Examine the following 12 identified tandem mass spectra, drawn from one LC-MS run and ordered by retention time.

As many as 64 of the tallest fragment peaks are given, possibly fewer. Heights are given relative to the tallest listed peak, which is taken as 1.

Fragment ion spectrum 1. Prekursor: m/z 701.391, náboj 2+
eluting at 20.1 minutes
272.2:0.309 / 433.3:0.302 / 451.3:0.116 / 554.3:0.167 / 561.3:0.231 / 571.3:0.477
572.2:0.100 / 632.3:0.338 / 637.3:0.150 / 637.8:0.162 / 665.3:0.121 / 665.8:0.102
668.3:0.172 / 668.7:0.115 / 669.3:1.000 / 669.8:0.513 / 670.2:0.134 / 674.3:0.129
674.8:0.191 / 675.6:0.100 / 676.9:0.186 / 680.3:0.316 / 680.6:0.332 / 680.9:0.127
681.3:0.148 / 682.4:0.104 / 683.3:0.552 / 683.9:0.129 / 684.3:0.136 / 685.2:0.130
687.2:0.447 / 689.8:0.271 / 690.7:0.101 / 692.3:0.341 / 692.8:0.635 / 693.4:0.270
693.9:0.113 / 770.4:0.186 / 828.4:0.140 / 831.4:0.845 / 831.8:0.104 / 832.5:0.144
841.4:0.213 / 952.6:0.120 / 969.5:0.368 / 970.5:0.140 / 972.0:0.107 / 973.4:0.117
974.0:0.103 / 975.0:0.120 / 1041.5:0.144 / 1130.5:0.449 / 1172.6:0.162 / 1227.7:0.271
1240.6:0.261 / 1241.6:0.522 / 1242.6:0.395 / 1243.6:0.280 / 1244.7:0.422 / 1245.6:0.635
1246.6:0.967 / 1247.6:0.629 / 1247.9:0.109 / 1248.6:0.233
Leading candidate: [TMTpro]-QQAAQPLGER 99%
From protein: Ethanolamine-phosphate cytidylyltransferase (PCYT2, Q99447)
Location: 376-385
Residues whose order the peaks leave open: A4-Q5, P6-L7, G8-E9
Peak annotations: {"571.3": "y5+", "770.4": "y7+", "841.4": "y8+", "969.5": "y9+", "433.3": "b1+", "561.3": "b2+", "632.3": "b3+", "831.4": "b5+", "1041.5": "b7+", "1227.7": "b9+", "554.3": "y5-NH3+", "692.8": "precursor-H2O++", "572.2": "y5+ M+1", "970.5": "y9+ M+1"}

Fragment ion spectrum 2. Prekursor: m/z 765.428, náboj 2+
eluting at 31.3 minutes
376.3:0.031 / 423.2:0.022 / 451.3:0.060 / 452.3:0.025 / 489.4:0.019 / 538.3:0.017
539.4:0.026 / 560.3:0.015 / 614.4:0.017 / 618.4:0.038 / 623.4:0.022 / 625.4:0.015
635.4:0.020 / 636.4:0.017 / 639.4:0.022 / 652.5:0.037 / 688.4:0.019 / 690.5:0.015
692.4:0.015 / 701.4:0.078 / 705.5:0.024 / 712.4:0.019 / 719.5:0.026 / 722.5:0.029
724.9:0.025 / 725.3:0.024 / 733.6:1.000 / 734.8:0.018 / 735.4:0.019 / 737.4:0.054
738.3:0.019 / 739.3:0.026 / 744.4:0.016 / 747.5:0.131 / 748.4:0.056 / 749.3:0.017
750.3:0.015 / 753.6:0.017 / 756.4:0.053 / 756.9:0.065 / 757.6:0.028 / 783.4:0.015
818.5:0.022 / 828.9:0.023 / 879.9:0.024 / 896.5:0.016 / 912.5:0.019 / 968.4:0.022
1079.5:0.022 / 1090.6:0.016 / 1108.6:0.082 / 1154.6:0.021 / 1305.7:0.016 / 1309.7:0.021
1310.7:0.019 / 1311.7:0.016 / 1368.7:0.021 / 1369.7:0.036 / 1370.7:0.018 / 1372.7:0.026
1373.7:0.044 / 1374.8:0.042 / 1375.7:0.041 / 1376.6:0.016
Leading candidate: [TMTpro]-ALEEANM[Oxidation]K[TMTpro] 90%
From protein: Keratin, type I cytoskeletal 23 (KRT23, Q9C075)
Location: 92-99
Residues whose order the peaks leave open: L2-E3, N6-M7
Peak annotations: {"451.3": "y1+", "1154.6": "y7+", "376.3": "b1+", "618.4": "b3+", "747.5": "b4+", "818.5": "b5+", "1079.5": "b7+", "719.5": "a4+", "452.3": "y1+ M+1", "748.4": "b4+ M+1"}

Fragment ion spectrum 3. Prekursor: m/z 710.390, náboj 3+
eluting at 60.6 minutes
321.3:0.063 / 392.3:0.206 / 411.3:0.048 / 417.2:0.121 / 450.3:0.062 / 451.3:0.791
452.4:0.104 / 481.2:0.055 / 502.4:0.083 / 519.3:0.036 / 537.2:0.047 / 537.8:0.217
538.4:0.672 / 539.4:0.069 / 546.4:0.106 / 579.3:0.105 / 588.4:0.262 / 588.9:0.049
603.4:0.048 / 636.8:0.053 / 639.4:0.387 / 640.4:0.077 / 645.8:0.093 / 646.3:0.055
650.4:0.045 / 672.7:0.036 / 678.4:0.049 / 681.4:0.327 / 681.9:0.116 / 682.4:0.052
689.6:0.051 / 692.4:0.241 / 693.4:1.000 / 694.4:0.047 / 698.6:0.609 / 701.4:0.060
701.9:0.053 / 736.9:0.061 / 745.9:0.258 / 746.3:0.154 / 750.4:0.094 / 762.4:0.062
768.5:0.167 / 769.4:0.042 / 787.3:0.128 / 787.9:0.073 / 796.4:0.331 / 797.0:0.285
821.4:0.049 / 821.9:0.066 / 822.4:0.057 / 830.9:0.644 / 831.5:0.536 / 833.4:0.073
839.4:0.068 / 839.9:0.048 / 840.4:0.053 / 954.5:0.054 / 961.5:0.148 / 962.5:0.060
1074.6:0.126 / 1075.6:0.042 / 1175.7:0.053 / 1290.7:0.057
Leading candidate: [TMTpro]-AGISEAQLTDAETSK[TMTpro] 99%
From protein: Actin nucleation-promoting factor WAS (WAS, P42768)
Location: 274-288
Residues whose order the peaks leave open: A1-I3, S4-E5
Peak annotations: {"451.3": "y1+", "538.4": "y2+", "639.4": "y3+", "768.5": "y4+", "839.4": "y5+", "954.5": "y6+", "546.4": "b3+", "762.4": "b5+", "833.4": "b6+", "961.5": "b7+", "481.2": "b7++", "1074.6": "b8+", "537.8": "b8++", "1175.7": "b9+", "588.4": "b9++", "1290.7": "b10+", "645.8": "b10++", "681.4": "b11++", "745.9": "b12++", "796.4": "b13++", "750.4": "y4-H2O+", "821.4": "y5-H2O+", "519.3": "y7-H2O++", "579.3": "b9-H2O++", "636.8": "b10-H2O++", "736.9": "b12-H2O++", "787.3": "b13-H2O++", "830.9": "b14-H2O++", "452.4": "y1+ M+1", "539.4": "y2+ M+1", "640.4": "y3+ M+1", "769.4": "y4+ M+1", "962.5": "b7+ M+1", "1075.6": "b8+ M+1"}

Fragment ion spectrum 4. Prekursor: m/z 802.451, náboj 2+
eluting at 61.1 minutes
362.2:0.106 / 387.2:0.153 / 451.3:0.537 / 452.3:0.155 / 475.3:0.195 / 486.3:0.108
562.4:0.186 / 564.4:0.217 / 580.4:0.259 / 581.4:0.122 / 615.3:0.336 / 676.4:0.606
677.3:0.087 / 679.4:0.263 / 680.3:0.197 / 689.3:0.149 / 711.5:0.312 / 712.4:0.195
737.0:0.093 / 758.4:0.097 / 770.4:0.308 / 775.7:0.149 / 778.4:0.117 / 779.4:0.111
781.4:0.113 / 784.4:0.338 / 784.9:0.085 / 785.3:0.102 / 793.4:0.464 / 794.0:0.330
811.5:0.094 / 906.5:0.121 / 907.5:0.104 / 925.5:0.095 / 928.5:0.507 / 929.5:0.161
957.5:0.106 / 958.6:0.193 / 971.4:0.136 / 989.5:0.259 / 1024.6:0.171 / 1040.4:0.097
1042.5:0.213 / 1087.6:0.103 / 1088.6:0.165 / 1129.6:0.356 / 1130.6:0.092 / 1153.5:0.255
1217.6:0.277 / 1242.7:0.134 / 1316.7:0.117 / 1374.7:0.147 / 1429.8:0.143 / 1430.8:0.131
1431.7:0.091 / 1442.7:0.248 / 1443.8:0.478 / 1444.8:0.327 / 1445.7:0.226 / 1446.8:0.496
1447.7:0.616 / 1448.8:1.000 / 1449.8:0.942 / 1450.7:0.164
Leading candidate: [TMTpro]-GLSNPSEVEVLR 99%
From protein: Retinoic acid receptor RXR-beta (RXRB, P28702)
Location: 453-464
Residues whose order the peaks leave open: P5-E7
Peak annotations: {"387.2": "y3+", "615.3": "y5+", "928.5": "y8+", "1042.5": "y9+", "1129.6": "y10+", "1242.7": "y11+", "362.2": "b1+", "475.3": "b2+", "562.4": "b3+", "676.4": "b4+", "989.5": "b7+", "1088.6": "b8+", "1217.6": "b9+", "1316.7": "b10+", "1429.8": "b11+", "971.4": "b7-H2O+", "793.4": "precursor-H2O++", "677.3": "b4+ M+1", "929.5": "y8+ M+1", "1130.6": "y10+ M+1", "1430.8": "b11+ M+1"}

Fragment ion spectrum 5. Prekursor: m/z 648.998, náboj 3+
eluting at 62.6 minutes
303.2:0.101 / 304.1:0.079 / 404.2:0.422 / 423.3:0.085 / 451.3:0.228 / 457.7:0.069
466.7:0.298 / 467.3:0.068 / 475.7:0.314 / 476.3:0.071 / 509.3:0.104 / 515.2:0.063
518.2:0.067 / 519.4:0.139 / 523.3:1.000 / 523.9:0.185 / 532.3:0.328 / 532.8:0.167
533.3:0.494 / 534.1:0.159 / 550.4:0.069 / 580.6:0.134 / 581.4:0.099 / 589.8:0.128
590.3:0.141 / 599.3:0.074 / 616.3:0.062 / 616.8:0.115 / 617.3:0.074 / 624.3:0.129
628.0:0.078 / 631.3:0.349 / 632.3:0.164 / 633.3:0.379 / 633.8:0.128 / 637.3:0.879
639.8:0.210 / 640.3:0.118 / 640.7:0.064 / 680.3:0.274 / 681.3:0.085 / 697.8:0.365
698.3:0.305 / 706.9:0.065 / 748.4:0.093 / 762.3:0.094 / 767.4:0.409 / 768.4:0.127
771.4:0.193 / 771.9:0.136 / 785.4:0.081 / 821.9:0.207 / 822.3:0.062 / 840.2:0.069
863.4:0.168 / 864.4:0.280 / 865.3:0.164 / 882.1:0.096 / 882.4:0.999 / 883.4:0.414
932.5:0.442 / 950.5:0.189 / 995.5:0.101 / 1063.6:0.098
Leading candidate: [TMTpro]-TLQTDSIDSFETQR 99%
From protein: Retinoblastoma-associated protein (RB1, P06400)
Location: 342-355
Residues whose order the peaks leave open: T1-L2, Q3-T4, Q13-R14
Peak annotations: {"303.2": "y2+", "404.2": "y3+", "533.3": "y4+", "680.3": "y5+", "767.4": "y6+", "882.4": "y7+", "995.5": "y8+", "599.3": "y10++", "519.4": "b2+", "748.4": "b4+", "863.4": "b5+", "950.5": "b6+", "1063.6": "b7+", "532.3": "b7++", "589.8": "b8++", "633.3": "b9++", "706.9": "b10++", "771.4": "b11++", "821.9": "b12++", "864.4": "y7-H2O+", "932.5": "b6-H2O+", "523.3": "b7-H2O++", "624.3": "b9-H2O++", "697.8": "b10-H2O++", "534.1": "y4+ M+1", "681.3": "y5+ M+1", "768.4": "y6+ M+1", "865.3": "y7-H2O+ M+1", "883.4": "y7+ M+1"}

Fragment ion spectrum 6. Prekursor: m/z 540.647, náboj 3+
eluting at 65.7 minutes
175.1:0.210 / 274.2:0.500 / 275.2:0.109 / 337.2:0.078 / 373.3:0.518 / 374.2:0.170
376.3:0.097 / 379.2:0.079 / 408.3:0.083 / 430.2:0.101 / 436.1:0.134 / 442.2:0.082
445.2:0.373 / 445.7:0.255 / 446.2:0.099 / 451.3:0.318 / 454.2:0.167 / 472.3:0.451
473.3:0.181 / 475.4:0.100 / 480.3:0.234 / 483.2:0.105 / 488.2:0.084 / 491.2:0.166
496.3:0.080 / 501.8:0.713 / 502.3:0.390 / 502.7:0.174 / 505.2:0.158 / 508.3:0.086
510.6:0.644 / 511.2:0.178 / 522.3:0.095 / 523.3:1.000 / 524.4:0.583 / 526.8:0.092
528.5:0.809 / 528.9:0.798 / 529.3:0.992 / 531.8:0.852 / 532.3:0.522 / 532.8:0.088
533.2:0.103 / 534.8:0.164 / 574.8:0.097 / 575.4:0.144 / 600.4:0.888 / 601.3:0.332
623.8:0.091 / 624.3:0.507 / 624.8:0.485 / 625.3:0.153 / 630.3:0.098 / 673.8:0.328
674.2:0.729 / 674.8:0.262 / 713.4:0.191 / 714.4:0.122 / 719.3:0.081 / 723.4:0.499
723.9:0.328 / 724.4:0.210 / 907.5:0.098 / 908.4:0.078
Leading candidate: [TMTpro]-AVEDSTLQVVVR 90%
From protein: Kinesin-like protein KIF18B (KIF18B, Q86Y91)
Location: 2-13
Residues whose order the peaks leave open: E3-D4, S5-T6
Peak annotations: {"175.1": "y1+", "274.2": "y2+", "373.3": "y3+", "472.3": "y4+", "600.4": "y5+", "713.4": "y6+", "451.3": "y8++", "376.3": "b1+", "475.4": "b2+", "719.3": "b4+", "907.5": "b6+", "510.6": "b7++", "574.8": "b8++", "624.3": "b9++", "674.2": "b10++", "723.4": "b11++", "501.8": "b7-H2O++", "454.2": "b6++ or y4-H2O+", "534.8": "precursor-H2O+++", "374.2": "y3+ M+1", "473.3": "y4+ M+1", "601.3": "y5+ M+1"}

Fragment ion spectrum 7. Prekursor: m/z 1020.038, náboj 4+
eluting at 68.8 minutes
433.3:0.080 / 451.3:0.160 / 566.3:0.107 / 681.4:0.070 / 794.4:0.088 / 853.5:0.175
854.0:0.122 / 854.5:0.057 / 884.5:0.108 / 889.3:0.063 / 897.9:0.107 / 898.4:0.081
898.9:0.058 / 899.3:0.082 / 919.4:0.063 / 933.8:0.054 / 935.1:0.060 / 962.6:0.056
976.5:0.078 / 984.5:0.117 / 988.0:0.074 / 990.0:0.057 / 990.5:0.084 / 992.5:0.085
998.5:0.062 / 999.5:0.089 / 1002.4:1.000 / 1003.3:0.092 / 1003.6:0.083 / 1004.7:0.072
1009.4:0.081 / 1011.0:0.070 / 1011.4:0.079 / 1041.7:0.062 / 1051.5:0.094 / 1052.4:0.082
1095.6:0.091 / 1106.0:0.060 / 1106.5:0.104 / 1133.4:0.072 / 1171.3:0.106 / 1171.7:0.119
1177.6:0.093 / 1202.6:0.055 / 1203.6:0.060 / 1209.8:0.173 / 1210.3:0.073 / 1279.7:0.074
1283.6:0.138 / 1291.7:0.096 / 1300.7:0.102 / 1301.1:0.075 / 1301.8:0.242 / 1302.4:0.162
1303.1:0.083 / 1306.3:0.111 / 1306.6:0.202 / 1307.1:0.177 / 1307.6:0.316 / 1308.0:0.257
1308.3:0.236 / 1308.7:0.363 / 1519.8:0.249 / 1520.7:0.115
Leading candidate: [TMTpro]-QNENEEENLDK[TMTpro]EQTGNLK[TMTpro]QELDDK[TMTpro] 99%
From protein: ATP-dependent RNA helicase DDX24 (DDX24, Q9GZR7)
Location: 353-376
Residues whose order the peaks leave open: N2-E5, L9-D10, G15-K18, Q19-E20
Peak annotations: {"451.3": "y1+", "566.3": "y2+", "681.4": "y3+", "794.4": "y4+", "1051.5": "y6+", "884.5": "y10++", "935.1": "y11++", "999.5": "y12++", "1279.7": "y14++", "433.3": "b1+", "919.4": "b5+", "1177.6": "b7+", "1291.7": "b8+", "1519.8": "b10+", "976.5": "b11++", "990.0": "y12-H2O++", "1209.8": "b23+++ or y23-H2O+++", "1520.7": "b10+ M+1"}

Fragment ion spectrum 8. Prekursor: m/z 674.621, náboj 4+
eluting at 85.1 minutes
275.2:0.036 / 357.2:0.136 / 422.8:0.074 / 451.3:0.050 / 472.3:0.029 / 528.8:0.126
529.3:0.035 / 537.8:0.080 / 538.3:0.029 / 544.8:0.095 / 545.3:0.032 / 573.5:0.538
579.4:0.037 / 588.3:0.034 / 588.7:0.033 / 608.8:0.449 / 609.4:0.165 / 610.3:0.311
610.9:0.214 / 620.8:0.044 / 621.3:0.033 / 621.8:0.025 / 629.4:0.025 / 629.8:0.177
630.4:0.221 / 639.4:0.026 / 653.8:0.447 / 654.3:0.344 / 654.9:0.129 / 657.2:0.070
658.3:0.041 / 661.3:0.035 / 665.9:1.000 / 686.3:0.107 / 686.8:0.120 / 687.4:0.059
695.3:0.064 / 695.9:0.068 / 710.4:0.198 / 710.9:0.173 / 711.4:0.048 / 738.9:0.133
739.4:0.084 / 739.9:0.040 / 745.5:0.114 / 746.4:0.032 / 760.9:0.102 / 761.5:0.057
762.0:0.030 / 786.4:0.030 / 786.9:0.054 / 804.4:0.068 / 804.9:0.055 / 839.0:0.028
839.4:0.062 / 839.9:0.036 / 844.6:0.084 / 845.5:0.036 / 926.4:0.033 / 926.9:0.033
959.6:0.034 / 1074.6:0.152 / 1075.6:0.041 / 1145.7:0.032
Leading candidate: [TMTpro]-LLVDVDESTLSPEEQK[TMTpro]ER 99%
From protein: Splicing factor 3B subunit 1 (SF3B1, O75533)
Location: 478-495
Residues whose order the peaks leave open: L1-V3, P12-R18
Peak annotations: {"610.3": "y7++", "653.8": "y8++", "710.4": "y9++", "760.9": "y10++", "804.4": "y11++", "926.4": "y13++", "630.4": "b3+", "745.5": "b4+", "844.6": "b5+", "959.6": "b6+", "544.8": "b7++", "738.9": "b11++", "629.8": "b9-H2O++", "686.3": "b10-H2O++", "746.4": "b4+ M+1", "845.5": "b5+ M+1"}

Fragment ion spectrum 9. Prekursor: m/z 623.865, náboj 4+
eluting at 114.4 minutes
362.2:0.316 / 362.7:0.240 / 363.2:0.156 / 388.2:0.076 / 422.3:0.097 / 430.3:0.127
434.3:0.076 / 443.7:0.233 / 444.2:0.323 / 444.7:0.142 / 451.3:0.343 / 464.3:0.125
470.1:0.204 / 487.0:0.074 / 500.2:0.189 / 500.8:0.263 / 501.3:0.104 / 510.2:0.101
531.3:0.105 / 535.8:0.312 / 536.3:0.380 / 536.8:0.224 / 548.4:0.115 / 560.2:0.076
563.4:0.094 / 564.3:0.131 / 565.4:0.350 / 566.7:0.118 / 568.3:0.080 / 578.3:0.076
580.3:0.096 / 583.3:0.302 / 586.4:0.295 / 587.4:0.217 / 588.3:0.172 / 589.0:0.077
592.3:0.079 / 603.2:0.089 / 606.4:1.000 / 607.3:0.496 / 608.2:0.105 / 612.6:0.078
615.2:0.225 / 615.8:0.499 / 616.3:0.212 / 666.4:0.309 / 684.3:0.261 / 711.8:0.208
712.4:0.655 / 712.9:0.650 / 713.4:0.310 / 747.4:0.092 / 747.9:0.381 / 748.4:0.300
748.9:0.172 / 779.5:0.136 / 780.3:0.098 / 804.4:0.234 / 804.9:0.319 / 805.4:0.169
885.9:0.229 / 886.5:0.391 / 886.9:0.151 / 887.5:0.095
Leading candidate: [TMTpro]-APLHYLAPLLSNLSQRPAAR 90%
From protein: Protein HGH1 homolog (HGH1, Q9BTY7)
Location: 171-190
Residues whose order the peaks leave open: A1-L3, P8-R20
Peak annotations: {"712.4": "y13++", "747.9": "y14++", "586.4": "b3+", "362.2": "b4++", "886.5": "b5+", "443.7": "b5++", "535.8": "b7++", "568.3": "b3-H2O+"}

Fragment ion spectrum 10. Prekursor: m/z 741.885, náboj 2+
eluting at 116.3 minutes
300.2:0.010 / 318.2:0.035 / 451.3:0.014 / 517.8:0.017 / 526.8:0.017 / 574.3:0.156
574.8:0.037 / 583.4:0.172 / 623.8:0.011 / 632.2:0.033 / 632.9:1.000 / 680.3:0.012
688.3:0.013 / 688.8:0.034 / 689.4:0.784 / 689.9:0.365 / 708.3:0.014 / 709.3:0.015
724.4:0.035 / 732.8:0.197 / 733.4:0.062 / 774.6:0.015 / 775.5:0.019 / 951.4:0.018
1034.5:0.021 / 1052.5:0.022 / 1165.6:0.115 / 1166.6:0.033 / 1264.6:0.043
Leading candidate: [TMTpro]-EESDWTIVLS 90%
From protein: Branched-chain-amino-acid aminotransferase, cytosolic (BCAT1, P54687)
Location: 377-386
Residues whose order the peaks leave open: E1-W5, L9-S10
Peak annotations: {"318.2": "y3+", "951.4": "b5+", "1052.5": "b6+", "1165.6": "b7+", "1264.6": "b8+", "300.2": "y3-H2O+", "632.2": "b3-H2O+", "1034.5": "b6-H2O+", "732.8": "precursor-H2O++", "1166.6": "b7+ M+1"}

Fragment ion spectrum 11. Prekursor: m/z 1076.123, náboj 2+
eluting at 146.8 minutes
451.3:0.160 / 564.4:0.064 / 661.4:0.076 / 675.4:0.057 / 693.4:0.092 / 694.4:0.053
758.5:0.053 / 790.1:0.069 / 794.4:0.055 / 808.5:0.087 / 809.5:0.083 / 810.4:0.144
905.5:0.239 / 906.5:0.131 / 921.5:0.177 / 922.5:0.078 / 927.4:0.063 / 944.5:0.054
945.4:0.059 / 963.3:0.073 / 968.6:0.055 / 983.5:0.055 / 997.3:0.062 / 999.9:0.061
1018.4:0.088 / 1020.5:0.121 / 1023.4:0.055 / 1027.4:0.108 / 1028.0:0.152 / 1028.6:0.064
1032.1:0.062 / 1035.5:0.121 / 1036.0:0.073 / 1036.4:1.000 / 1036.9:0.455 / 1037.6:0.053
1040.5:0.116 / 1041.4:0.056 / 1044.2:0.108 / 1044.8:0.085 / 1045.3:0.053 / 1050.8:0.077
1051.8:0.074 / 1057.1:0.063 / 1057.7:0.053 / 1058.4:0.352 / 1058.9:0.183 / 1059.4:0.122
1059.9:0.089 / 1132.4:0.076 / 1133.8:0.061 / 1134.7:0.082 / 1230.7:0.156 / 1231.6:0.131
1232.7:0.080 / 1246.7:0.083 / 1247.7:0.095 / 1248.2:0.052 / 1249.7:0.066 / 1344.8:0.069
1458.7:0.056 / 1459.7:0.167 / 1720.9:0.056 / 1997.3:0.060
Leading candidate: [TMTpro]-QLDEDLLVLDELK[TMTpro] 99%
From protein: Zinc finger MYM-type protein 2 (ZMYM2, Q9UBW7)
Location: 1087-1099
Residues whose order the peaks leave open: Q1-D3, E4-D5
Peak annotations: {"451.3": "y1+", "564.4": "y2+", "693.4": "y3+", "808.5": "y4+", "921.5": "y5+", "1020.5": "y6+", "1133.8": "y7+", "1246.7": "y8+", "661.4": "b3+", "905.5": "b5+", "1018.4": "b6+", "1230.7": "b8+", "1458.7": "b10+", "675.4": "y3-H2O+", "1344.8": "y9-NH3+", "694.4": "y3+ M+1", "906.5": "b5+ M+1", "922.5": "y5+ M+1", "1231.6": "b8+ M+1"}

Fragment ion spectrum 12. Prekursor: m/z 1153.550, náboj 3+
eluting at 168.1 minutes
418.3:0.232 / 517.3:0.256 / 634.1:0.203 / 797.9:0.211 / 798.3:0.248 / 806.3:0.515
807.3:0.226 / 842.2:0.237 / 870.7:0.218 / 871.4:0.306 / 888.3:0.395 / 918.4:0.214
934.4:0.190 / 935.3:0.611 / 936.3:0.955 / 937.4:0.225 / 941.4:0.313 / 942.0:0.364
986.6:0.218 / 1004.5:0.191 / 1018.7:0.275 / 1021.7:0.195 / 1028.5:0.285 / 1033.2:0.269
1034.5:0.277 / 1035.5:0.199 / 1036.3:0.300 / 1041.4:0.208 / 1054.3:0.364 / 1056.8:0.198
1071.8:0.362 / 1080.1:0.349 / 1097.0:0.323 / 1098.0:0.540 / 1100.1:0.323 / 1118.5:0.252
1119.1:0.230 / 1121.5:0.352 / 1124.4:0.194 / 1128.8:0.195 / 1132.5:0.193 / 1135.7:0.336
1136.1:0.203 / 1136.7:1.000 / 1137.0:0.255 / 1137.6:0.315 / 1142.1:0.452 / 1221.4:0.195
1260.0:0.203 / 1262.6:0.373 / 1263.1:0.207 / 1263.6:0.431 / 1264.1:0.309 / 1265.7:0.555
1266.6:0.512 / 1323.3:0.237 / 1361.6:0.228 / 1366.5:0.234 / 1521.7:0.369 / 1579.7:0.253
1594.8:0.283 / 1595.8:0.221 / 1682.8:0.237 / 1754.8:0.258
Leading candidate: [TMTpro]-GTM[Oxidation]SLQDVLTDLSAESEVLDVEC[Carbamidomethyl]EVQDR 90%
From protein: Diacylglycerol lipase-beta (DAGLB, Q8NCG7)
Location: 375-402
Residues whose order the peaks leave open: G1-L9, D11-L12, S13-E15, S16-E17, V18-D20, C23-E24, Q26-R28
Peak annotations: {"418.3": "y3+", "517.3": "y4+", "806.3": "y6+", "935.3": "y7+", "1034.5": "y8+", "1361.6": "y11+", "1265.7": "b9+", "1366.5": "b10+", "1594.8": "b12+", "797.9": "b12++", "942.0": "b15++", "1263.1": "b21++", "1521.7": "b25++", "918.4": "y7-NH3+", "1132.5": "y9-NH3+", "807.3": "y6+ M+1", "1266.6": "b9+ M+1", "1595.8": "b12+ M+1"}

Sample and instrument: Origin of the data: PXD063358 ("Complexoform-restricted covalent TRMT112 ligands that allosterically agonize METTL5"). The material is from Homo sapiens. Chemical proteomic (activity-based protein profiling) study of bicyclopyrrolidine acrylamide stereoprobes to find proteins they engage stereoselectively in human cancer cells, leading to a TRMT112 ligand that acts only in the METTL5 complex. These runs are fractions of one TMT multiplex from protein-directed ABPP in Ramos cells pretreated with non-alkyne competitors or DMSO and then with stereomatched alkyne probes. Ramos cells treated with competitors (50 µM, 3 h) then alkyne probes (10 µM, 1 h); lysate click-conjugated to biotin-azide, streptavidin-enriched, on-bead trypsin digest, TMT labelled, fractionated; C18 nanoLC, Orbitrap MS3-based TMT quantification. Sample conditions: strain: Ramos; material: cells; extract: streptavidin enrichment of probe-labelled proteins (protein-directed ABPP); method: TMT multiplex, MS3, Orbitrap; multiplexed conditions: DMSO or competitors FWG-1A, FWG-1B, FWG-2A, FWG-2B (50 µM, 3 h) followed by alkyne probes FWG-3A, FWG-3B, FWG-4A, FWG-4B (10 µM, 1 h); fraction: 05. The proteins underwent trypsin digestion. The fragmentation method was CID. MS2 resolution: low (0.5 m/z tolerance).